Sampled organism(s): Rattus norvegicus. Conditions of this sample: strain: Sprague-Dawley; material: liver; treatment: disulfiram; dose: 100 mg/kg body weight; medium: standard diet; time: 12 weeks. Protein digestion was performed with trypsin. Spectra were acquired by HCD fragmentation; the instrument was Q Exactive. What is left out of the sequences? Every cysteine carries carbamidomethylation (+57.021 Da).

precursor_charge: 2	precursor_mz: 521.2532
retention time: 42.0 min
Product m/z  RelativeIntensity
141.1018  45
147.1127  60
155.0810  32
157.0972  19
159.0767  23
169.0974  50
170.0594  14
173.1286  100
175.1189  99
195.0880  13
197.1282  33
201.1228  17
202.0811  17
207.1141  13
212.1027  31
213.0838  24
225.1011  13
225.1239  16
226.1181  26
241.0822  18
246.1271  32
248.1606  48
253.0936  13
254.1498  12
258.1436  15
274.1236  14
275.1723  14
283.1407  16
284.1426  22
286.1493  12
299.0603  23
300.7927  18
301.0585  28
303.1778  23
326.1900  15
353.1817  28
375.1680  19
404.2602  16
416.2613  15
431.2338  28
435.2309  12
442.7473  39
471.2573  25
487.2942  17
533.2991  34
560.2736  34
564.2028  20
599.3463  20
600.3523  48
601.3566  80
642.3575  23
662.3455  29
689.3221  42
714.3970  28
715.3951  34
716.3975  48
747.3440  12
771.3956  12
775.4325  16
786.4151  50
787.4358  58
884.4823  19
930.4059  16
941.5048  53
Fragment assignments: [(175.1189, "y1"), (303.1778, "y2"), (431.2338, "y3"), (560.2736, "y4"), (689.3221, "y5"), (225.1239, "b2"), (353.1817, "b3"), (286.1493, "y2-NH3"), (207.1141, "b2-H2O"), (197.1282, "a2")]
Hits: {"[Gln->pyro-Glu]-QLQEEQQR": "99%"}
Bonds covered: 6 of 7 | Measured neutral mass: 1040.492 Da
Looks chimeric with: KGPSTVTDLEETKR/3 at m/z 520.95, with y3 404.2602, b5 471.2573, y5 662.3455, y6 775.4325